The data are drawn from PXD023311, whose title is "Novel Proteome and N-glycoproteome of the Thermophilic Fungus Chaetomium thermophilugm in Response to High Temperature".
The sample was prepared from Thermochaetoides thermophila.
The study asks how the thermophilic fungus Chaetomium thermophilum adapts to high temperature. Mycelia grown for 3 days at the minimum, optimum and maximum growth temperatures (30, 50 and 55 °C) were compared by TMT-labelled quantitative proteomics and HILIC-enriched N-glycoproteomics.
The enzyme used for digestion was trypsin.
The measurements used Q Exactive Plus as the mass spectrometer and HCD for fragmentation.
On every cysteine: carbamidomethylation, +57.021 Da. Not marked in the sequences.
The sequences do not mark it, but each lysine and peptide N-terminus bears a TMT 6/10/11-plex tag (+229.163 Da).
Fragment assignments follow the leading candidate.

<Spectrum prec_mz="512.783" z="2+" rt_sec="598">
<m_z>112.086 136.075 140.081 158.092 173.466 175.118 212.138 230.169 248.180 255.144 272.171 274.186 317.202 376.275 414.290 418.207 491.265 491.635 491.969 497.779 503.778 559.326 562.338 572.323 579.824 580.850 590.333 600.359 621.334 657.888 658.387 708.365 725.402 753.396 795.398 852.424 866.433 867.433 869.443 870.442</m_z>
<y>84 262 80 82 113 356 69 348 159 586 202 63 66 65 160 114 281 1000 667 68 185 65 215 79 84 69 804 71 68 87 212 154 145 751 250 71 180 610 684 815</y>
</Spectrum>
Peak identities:
175.118: y1 +R
272.171: y2 +P
621.334: y5 +SVY
708.365: y6 +S
317.202: b1 +S
491.265: b3 +SS
590.333: b4 +V
753.396: b5 +Y
158.092: y1-17
255.144: y2-17
418.207: y3-17
572.323: b4-18
562.338: a4
725.402: a5
503.778: precursor-18^2+
112.086: R-17 immonium
136.075: Y immonium
230.169: tag ion
Call: SSSVYPR, 0.99
Modified residues: only the fixed ones
Calculated monoisotopic mass: 1023.5552 Da
Share of listed intensity explained: 46%
Bond coverage: 6 of 6
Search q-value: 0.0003
From protein: DUF8032 domain-containing protein (CTHT_0013980, G0S1L0)
Protein's organism: Chaetomium thermophilum